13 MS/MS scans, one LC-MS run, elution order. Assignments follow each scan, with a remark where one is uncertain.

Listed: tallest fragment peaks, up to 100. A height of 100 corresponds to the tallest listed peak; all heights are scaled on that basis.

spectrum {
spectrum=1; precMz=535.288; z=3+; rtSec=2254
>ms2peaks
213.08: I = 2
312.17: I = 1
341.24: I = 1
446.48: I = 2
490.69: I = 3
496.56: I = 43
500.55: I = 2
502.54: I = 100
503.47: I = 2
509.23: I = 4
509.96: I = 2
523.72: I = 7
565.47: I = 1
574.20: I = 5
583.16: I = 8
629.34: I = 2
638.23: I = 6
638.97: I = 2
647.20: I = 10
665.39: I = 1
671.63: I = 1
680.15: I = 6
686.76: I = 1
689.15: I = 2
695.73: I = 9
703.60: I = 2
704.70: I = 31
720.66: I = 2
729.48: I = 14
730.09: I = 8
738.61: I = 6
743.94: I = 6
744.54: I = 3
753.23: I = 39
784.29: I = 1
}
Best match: VPDQFGASVEKGNKK
Estimated confidence: secure, 99%
Theoretical neutral mass: 1602.8366 Da
Intensity explained: 65%
Cleavages seen: 6 of 14
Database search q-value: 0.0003
Order not fixed by the main ion series: G6-K14
Peak assignments:
502.54: y14^3
509.23: y10^2
583.16: y11^2
647.20: y12^2
695.73: y13-H2O^2 or y13-NH3^2
704.70: y13^2
729.48: b14^2
743.94: y14-H2O^2
753.23: y14^2

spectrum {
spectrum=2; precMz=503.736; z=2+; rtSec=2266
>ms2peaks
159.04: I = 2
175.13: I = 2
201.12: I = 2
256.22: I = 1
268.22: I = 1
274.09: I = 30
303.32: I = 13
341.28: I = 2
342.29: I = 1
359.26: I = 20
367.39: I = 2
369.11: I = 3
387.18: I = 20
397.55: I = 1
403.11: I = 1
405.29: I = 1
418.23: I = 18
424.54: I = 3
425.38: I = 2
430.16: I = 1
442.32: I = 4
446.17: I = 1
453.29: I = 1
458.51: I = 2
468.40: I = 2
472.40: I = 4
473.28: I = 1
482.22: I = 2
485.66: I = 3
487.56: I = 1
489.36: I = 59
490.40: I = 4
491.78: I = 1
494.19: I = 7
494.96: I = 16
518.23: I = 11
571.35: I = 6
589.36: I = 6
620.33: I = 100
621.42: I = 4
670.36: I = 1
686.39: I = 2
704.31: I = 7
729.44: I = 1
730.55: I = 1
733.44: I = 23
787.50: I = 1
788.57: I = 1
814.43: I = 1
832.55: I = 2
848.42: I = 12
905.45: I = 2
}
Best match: TGDIMADGAR
Estimated confidence: secure, 99%
Theoretical neutral mass: 1005.4549 Da
Intensity explained: 86%
Cleavages seen: 7 of 9
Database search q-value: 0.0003
Order not fixed by the main ion series: T1-G2, G8-A9
Peak assignments:
159.04: b2
175.13: y1
274.09: b3
303.32: y3
359.26: a4
369.11: b4-H2O
387.18: b4
418.23: y4
489.36: y5
490.40: y5+i
494.96: precursor-H2O^2
518.23: b5
571.35: b6-H2O
589.36: b6
620.33: y6
621.42: y6+i
704.31: b7
733.44: y7
848.42: y8

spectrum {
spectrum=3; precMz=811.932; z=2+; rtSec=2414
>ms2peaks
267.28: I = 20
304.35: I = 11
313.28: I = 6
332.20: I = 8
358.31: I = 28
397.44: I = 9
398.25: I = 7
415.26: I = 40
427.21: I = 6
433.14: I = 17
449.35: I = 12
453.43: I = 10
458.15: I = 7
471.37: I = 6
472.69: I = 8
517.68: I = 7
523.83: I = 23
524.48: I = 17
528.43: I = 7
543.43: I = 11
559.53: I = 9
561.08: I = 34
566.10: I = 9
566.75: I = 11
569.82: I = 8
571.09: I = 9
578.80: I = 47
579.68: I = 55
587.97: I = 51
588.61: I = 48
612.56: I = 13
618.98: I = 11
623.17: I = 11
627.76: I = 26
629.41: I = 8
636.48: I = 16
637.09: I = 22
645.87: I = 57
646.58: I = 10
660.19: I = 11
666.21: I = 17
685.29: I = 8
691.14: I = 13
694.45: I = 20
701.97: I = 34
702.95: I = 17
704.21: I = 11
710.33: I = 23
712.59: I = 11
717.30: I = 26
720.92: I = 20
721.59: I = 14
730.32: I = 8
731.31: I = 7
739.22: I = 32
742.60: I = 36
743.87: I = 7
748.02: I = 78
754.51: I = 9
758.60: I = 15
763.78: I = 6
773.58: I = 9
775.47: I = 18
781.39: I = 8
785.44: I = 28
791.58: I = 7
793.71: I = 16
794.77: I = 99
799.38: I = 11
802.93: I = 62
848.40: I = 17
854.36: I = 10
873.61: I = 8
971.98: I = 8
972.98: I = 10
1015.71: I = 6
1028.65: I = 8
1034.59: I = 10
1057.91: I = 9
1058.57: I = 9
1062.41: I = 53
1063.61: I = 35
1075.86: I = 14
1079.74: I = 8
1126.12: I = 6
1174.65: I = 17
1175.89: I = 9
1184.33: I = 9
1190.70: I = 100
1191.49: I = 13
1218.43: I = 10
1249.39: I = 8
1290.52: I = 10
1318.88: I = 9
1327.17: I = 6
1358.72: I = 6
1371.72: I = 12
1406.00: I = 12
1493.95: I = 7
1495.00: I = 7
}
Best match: FADDVRSGTLKGATGK
Estimated confidence: secure, 99%
Theoretical neutral mass: 1621.8424 Da
Intensity explained: 22%
Cleavages seen: 5 of 15
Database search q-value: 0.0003
Order not fixed by the main ion series: F1-D4, V5-R6, S7-G8, T9-L10, G12-K16
Peak assignments:
433.14: y5
561.08: y6
587.97: y12^2
704.21: b6
775.47: y8
802.93: precursor-H2O^2
848.40: b8
1062.41: b10
1063.61: b10+i
1174.65: y12
1190.70: b11

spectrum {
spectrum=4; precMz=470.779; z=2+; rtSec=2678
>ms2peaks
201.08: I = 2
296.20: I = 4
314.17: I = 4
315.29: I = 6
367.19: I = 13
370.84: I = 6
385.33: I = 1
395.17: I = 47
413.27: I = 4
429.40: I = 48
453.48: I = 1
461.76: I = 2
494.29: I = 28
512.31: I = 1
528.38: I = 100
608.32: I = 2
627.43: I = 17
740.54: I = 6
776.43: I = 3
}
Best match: EALVVNPAK
Estimated confidence: secure, 99%
Theoretical neutral mass: 939.5389 Da
Intensity explained: 78%
Cleavages seen: 5 of 8
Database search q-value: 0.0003
Order not fixed by the main ion series: E1-A2, P7-K9
Peak assignments:
296.20: b3-H2O
314.17: b3
315.29: y3
370.84: y7^2
413.27: b4
429.40: y4
494.29: b5-H2O
512.31: b5
528.38: y5
608.32: b6-H2O
627.43: y6
740.54: y7
776.43: b8-H2O

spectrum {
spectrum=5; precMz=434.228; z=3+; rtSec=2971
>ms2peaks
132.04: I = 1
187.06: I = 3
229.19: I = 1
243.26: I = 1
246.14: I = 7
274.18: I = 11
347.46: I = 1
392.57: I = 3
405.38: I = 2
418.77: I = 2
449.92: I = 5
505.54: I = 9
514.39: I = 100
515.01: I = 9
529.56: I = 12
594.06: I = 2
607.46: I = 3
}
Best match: SWEDGLAKAPAR
Estimated confidence: probable, 90%
Theoretical neutral mass: 1299.6571 Da
Intensity explained: 77%
Cleavages seen: 4 of 11
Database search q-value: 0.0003
Order not fixed by the main ion series: G5-R12
Peak assignments:
274.18: b2
392.57: y8^2
405.38: y11^3
449.92: y9^2
505.54: y10-H2O^2
514.39: y10^2
607.46: y11^2

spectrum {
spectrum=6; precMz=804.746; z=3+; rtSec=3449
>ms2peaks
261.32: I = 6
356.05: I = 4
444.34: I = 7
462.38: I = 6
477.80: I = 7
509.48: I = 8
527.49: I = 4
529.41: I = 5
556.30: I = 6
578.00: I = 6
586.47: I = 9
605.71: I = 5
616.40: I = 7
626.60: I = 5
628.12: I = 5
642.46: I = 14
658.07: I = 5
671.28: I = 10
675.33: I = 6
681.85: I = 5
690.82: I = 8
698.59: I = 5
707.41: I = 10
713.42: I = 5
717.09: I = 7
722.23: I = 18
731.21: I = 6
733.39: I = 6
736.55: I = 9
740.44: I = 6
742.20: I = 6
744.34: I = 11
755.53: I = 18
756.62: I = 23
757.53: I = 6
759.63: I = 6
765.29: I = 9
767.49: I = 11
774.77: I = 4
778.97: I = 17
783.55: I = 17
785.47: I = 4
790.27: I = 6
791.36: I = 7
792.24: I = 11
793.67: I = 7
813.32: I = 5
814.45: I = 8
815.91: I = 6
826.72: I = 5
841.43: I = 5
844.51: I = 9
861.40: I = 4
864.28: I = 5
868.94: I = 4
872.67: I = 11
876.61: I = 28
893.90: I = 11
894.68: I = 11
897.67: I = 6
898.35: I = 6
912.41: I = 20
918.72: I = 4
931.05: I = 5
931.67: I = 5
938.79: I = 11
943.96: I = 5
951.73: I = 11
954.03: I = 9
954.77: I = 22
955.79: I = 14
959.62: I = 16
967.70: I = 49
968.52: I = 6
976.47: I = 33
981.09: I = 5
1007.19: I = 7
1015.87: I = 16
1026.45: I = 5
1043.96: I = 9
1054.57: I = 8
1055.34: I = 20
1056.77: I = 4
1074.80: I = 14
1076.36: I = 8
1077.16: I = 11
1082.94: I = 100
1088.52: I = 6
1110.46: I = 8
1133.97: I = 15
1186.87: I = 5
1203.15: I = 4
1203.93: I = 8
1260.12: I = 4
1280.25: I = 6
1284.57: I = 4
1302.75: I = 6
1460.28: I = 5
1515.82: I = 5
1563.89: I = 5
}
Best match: FTGGVQALGVKEDGVGAAIDEHNK
Estimated confidence: secure, 99%
Theoretical neutral mass: 2411.2081 Da
Intensity explained: 33%
Cleavages seen: 13 of 23
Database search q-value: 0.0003
Order not fixed by the main ion series: F1-T2, G3-V5, L8-V10, K11-D13, G14-V15, D20-H22
Peak assignments:
261.32: y2
444.34: b5-H2O
462.38: b5
642.46: y5
742.20: y14^2
755.53: y6
814.45: b9-NH3
826.72: y7
876.61: y17^2
897.67: y8
912.41: y18^2
954.77: y9
955.79: y9+i
976.47: y19^2
1082.94: y22^2
1110.46: y11
1133.97: b23^2
1302.75: b13
1515.82: b16

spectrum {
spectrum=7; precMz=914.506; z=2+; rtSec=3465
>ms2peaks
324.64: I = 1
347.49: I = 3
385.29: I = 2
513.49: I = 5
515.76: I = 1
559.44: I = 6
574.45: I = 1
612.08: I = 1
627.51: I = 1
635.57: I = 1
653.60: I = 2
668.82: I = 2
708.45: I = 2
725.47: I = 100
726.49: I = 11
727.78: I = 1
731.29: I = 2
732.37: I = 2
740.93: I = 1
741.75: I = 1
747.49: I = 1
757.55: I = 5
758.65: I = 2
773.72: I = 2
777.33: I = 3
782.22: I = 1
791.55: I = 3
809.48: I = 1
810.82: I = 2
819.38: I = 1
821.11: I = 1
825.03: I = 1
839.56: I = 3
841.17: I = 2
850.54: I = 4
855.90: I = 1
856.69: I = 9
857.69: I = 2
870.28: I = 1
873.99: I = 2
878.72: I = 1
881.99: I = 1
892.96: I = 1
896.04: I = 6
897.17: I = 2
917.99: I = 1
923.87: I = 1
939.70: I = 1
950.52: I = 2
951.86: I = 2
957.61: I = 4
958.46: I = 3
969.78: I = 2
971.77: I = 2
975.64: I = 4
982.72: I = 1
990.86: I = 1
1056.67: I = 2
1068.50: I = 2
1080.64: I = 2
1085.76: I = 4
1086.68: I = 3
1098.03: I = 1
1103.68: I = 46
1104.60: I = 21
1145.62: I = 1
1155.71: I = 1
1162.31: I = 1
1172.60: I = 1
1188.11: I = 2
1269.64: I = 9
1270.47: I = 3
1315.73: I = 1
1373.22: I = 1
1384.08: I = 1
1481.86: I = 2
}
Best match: REINPDPKFGDLVVTK
Estimated confidence: probable, 90%
Theoretical neutral mass: 1826.9890 Da
Intensity explained: 64%
Cleavages seen: 4 of 15
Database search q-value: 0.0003
Order not fixed by the main ion series: R1-N4, P5-D6, P7-D11, L12-V13, V14-K16
Peak assignments:
347.49: y3
513.49: b4
559.44: y5
725.47: b6
726.49: b6+i
1080.64: b9-NH3
1085.76: y10-H2O
1103.68: y10
1104.60: y10+i
1269.64: b11
1270.47: b11+i
1481.86: b13

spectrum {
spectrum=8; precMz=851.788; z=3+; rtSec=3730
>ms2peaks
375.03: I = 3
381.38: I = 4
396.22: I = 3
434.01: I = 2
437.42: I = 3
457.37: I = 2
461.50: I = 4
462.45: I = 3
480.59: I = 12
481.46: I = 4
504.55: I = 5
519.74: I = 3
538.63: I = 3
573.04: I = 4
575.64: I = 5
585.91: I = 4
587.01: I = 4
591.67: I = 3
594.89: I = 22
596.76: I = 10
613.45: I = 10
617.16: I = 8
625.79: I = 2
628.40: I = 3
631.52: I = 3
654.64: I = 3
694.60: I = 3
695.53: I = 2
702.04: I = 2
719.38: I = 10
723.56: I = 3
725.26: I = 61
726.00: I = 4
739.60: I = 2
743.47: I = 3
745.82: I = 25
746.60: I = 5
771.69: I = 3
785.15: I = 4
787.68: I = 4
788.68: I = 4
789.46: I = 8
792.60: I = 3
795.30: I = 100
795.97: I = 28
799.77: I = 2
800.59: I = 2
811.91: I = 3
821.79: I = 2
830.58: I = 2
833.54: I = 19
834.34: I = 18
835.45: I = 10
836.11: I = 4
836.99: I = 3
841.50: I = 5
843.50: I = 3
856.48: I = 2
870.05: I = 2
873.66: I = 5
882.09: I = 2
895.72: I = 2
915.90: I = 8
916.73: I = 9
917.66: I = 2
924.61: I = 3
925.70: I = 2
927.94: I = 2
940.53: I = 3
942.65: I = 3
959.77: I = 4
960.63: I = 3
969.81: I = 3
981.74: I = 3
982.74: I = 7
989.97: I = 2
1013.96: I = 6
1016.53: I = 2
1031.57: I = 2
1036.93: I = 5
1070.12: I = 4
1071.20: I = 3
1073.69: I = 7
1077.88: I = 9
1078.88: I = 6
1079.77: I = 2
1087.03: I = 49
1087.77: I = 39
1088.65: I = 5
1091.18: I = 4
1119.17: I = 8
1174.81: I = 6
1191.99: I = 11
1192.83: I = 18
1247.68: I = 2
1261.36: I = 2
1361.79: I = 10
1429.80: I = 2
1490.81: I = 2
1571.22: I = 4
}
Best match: GLPIPIDQQRQDGFDKGIAGSNVK
Estimated confidence: secure, 99%
Theoretical neutral mass: 2552.3347 Da
Intensity explained: 41%
Cleavages seen: 5 of 23
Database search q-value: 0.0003
Order not fixed by the main ion series: G1-L2, P3-I4, P5-D12, G13-D15, G17-K24
Peak assignments:
381.38: b4
596.76: y12^2
719.38: y20-H2O^3
725.26: y20^3
745.82: y8
789.46: y22-H2O^3
795.30: y22^3
873.66: y9
1087.03: y20^2
1191.99: y22^2
1192.83: y12
1361.79: b12

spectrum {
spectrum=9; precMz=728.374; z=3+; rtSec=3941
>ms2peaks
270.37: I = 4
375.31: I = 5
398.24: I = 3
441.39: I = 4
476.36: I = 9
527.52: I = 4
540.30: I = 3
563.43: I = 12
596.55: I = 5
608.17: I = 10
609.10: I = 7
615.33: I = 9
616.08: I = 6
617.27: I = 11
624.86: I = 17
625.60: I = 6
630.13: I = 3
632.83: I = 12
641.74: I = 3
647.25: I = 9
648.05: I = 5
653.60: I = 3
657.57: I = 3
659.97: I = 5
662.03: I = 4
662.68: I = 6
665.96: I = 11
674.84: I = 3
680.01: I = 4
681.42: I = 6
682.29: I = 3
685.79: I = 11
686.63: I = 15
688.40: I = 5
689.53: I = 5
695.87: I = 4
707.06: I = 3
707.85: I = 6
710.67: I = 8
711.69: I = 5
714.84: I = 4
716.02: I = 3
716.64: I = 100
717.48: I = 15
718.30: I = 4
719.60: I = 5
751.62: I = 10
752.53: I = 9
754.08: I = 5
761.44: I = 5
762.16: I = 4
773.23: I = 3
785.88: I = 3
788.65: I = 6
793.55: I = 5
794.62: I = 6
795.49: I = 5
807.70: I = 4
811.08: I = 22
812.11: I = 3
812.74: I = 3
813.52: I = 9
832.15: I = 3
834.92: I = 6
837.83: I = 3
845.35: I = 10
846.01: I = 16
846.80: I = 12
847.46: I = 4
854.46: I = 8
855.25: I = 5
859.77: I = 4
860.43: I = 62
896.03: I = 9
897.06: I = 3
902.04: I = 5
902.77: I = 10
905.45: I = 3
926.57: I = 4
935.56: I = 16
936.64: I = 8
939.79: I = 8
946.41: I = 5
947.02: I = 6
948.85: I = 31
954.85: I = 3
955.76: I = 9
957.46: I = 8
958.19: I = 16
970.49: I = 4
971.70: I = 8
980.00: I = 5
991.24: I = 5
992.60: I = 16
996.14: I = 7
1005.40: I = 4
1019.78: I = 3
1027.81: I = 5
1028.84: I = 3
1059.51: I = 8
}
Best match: AVVPNDPEIPAGTEMVSTTVR
Estimated confidence: probable, 90%
Theoretical neutral mass: 2182.0940 Da
Intensity explained: 15%
Cleavages seen: 7 of 20
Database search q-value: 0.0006
Order not fixed by the main ion series: A1-V3, P4-I9, P10-E14, M15-V16, V20-R21
Peak assignments:
270.37: b3
375.31: y3
476.36: y4
563.43: y5
624.86: y12^2
793.55: y7
811.08: b16^2
854.46: b17^2
896.03: b18-H2O^2
935.56: b9
936.64: b9+i
955.76: b19^2

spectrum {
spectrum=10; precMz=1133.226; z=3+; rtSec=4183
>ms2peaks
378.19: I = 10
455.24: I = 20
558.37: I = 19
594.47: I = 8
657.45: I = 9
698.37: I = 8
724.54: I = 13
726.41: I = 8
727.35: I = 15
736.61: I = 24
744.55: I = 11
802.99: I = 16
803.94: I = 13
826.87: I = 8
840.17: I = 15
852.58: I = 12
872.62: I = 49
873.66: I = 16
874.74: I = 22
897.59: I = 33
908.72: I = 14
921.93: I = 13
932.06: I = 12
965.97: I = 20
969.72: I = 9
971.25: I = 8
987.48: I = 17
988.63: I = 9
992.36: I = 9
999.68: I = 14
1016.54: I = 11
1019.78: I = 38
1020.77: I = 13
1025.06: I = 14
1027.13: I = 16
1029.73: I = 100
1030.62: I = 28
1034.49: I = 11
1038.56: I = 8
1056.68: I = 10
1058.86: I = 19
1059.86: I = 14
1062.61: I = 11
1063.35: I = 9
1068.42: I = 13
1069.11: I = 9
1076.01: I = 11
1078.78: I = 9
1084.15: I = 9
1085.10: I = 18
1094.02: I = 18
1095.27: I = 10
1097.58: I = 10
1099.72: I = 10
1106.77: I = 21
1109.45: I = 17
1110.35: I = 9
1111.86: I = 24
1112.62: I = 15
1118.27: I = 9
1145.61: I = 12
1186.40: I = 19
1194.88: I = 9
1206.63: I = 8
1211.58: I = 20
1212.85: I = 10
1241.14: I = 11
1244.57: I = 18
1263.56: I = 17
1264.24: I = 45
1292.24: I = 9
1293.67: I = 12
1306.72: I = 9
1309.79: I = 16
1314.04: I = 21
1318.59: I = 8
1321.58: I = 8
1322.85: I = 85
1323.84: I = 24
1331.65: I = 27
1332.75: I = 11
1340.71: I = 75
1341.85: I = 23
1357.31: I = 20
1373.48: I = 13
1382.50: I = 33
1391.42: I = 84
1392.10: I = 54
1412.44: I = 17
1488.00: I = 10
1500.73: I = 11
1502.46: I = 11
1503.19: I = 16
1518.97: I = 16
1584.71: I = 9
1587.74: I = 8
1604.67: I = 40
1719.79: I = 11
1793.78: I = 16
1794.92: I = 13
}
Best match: LVEFKHGGTEIEPGLADSWSVSADGKEYTFK
Estimated confidence: secure, 99%
Theoretical neutral mass: 3396.6514 Da
Intensity explained: 45%
Cleavages seen: 15 of 30
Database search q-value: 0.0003
Order not fixed by the main ion series: L1-E3, F4-K5, G7-I11, P13-A16, S18-W19, S22-A23, K26-E27, T29-K31
Peak assignments:
378.19: y3-NH3 or b6^2
558.37: y4
802.99: y14^2
840.17: b16^2
872.62: y7
873.66: y7+i
897.59: b17^2
987.48: y8
988.63: y8+i
1019.78: y28^3
1029.73: y19^2
1094.02: y20^2
1118.27: b21-H2O^2
1145.61: y10
1211.58: b11
1244.57: y11
1263.56: b24^2
1292.24: b25^2
1322.85: y25^2
1331.65: y12
1332.75: y12+i
1340.71: b12
1341.85: b12+i
1391.42: y26^2
1500.73: y13-NH3
1502.46: b28^2
1587.74: y14-NH3
1604.67: y14
1719.79: y15
1793.78: b17
1794.92: b17+i

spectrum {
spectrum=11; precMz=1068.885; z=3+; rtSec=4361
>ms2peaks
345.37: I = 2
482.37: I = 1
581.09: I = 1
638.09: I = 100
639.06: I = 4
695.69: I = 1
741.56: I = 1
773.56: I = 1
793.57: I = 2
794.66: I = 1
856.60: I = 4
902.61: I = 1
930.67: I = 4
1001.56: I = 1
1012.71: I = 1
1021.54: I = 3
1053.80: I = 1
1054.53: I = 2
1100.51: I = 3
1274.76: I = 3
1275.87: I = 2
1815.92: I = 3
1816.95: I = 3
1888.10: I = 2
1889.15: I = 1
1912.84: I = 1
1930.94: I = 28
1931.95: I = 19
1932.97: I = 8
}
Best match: TAVNAIGVYADRTPASLDDPRVETFAEAVR
Estimated confidence: outside chance, 30%
Not ruled out: TAVNALGVYADRTPASLDDPRVETFAEAVR, outside chance, 30%; something else, uncertain, 40%
The sequence fits with Ile and with Leu.
Peak assignments for the first candidate:
638.09: y11^2
1021.54: y9
1274.76: y11
1275.87: y11+i
1815.92: b18
1816.95: b18+i
1930.94: b19
1931.95: b19+i

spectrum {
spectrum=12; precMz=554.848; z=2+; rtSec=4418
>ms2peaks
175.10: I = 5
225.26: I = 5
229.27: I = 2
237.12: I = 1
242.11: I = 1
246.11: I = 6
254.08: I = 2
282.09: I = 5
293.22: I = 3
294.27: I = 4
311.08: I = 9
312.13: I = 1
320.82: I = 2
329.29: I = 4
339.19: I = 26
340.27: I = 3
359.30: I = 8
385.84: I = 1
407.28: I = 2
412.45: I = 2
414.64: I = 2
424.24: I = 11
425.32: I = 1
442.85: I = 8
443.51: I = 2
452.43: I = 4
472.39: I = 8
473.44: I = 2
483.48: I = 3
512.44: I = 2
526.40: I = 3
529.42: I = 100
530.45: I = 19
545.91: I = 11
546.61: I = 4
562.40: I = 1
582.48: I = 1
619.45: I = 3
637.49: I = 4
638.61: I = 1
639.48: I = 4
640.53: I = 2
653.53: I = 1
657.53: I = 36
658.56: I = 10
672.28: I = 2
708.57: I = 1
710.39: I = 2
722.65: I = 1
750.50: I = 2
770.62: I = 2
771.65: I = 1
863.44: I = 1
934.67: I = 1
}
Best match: (pyro)-QLGGLKGLIAR
Estimated confidence: secure, 99%
Theoretical neutral mass: 1107.6764 Da
Intensity explained: 83%
Cleavages seen: 9 of 10
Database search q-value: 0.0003
Order not fixed by the main ion series: Q1-L2
Peak assignments:
175.10: y1
225.26: b2
246.11: y2
282.09: b3
311.08: a4
329.29: y6^2
339.19: b4
359.30: y3
424.24: a5
442.85: y9^2
452.43: b5
472.39: y4
473.44: y4+i
529.42: y5
530.45: y5+i
545.91: precursor-H2O^2
619.45: b7-H2O
637.49: b7
638.61: b7+i
639.48: y6-H2O
657.53: y6
658.56: y6+i

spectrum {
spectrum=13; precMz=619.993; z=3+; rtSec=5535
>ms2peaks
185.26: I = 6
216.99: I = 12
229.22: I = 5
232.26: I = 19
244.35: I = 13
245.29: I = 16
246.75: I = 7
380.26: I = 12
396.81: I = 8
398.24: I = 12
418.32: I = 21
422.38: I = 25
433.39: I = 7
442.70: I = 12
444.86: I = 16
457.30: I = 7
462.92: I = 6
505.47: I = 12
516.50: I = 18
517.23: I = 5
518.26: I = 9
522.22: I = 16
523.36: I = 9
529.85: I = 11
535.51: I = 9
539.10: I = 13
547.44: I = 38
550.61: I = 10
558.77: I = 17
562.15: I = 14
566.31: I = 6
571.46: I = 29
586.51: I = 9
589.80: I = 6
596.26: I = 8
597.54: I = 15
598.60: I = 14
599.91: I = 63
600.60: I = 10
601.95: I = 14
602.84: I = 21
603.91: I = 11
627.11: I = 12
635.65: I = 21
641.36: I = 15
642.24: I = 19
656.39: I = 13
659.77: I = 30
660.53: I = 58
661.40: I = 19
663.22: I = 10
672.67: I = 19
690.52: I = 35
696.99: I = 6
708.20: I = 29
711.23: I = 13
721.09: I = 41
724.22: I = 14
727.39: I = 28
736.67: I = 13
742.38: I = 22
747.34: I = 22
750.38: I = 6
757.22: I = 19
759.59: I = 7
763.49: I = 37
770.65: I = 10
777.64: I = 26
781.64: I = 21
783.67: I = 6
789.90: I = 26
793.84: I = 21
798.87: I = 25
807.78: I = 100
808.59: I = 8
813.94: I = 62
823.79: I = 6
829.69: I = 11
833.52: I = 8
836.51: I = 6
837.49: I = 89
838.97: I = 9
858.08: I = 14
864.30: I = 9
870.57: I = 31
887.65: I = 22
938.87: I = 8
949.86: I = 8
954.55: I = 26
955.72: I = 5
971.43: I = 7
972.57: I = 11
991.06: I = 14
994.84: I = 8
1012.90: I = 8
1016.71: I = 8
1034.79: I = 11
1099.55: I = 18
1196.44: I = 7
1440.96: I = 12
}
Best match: MIPTESALQQVLEWGR
Estimated confidence: secure, 99%
Theoretical neutral mass: 1856.9455 Da
Intensity explained: 32%
Cleavages seen: 10 of 15
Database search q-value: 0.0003
Order not fixed by the main ion series: P3-S6, A7-L8, G15-R16
Peak assignments:
232.26: y2
245.29: b2
418.32: y3
422.38: b8^2
547.44: y4
550.61: b10^2
599.91: b11^2
600.60: y10^2
660.53: y5
661.40: y5+i
721.09: b13^2
759.59: y6
807.78: y14^2
813.94: b14^2
833.52: b15-H2O^2
864.30: y15^2
870.57: y7-NH3
887.65: y7
1440.96: b13

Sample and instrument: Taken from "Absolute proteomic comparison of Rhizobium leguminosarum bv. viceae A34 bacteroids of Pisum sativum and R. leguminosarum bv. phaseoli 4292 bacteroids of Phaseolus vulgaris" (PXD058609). Bacteroid proteomes of near isogenic Rhizobium leguminosarum strains were compared between pea nodules (bv. viciae A34) and common bean nodules (bv. phaseoli 4292). Absolute protein abundance was measured with a Hi3 spike-in standard, using three biological replicates each run three times. Sample conditions: material: root nodule bacteroids. The proteins underwent trypsin digestion. Precursors were fragmented using CID; instrument: LTQ Orbitrap. Fragment masses are of low resolution, good to about 0.5 m/z.